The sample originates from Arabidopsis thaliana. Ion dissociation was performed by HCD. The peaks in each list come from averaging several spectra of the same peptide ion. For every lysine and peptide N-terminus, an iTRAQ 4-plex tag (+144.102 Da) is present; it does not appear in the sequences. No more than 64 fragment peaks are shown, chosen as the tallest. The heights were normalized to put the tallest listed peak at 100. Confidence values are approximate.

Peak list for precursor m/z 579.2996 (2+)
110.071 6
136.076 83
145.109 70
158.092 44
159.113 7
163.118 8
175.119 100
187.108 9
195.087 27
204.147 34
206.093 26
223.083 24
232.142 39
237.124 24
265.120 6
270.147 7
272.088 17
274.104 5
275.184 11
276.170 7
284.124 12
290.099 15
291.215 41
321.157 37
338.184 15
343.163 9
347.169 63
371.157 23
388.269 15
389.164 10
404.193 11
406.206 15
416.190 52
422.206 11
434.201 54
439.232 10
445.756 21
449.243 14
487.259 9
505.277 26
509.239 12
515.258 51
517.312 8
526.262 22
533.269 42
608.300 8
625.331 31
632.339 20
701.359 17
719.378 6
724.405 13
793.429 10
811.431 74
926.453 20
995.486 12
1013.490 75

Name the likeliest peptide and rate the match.
1. SDSVVSTYR, 0.99

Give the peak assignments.
136.076 is imm. Y, 145.109 is cleaved tag, 158.092 is y1-NH3, 159.113 is int SV-CO, 175.119 is y1, 187.108 is int SV, 204.147 is a1, 232.142 is b1, 237.124 is int TY-CO, 265.120 is int TY, 321.157 is y2-NH3, 338.184 is y2, 347.169 is b2, 416.190 is b3-H2O, 422.206 is y3-NH3, 434.201 is b3, 439.232 is y3, 505.277 is a4, 509.239 is y4-NH3, 515.258 is b4-H2O, 526.262 is y4, 533.269 is b4, 608.300 is y5-NH3, 625.331 is y5, 632.339 is b5, 701.359 is b6-H2O, 724.405 is y6, 793.429 is y7-H2O, 811.431 is y7, 926.453 is y8

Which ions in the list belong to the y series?
y1, y2, y3, y4, y5, y6, y7 and y8.